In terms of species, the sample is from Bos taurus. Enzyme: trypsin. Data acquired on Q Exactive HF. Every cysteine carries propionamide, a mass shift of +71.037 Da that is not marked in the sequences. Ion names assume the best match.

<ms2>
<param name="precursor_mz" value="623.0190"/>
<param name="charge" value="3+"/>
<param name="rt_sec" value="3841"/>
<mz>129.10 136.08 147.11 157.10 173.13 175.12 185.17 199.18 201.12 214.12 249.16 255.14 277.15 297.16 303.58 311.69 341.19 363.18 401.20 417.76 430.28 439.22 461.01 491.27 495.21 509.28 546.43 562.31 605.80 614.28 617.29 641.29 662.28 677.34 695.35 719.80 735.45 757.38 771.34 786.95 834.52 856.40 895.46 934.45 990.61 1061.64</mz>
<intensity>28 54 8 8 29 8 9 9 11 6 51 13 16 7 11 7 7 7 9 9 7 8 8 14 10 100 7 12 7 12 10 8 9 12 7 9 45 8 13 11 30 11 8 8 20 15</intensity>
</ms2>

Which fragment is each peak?
129.10 (y1-H2O), 136.08 (imm. Y), 147.11 (y1), 157.10 (internal-GV), 249.16 (a2), 255.14 (y5^2), 277.15 (b2), 311.69 (y6^2), 341.19 (y3), 417.76 (y8^2), 509.28 (y5), 735.45 (y7), 786.95 (y17-H2O^2), 834.52 (y8), 934.45 (b10), 990.61 (y10), 1061.64 (y11)

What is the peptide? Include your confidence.
* YLQGTGSVAGVVLLPAGHK | 99%

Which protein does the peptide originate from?
Epiplakin 1 (EPPK1, A0A3Q1LMV9), residues 279 to 297.

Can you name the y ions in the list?
y1, y3, y5, y6, y7, y8, y10 and y11.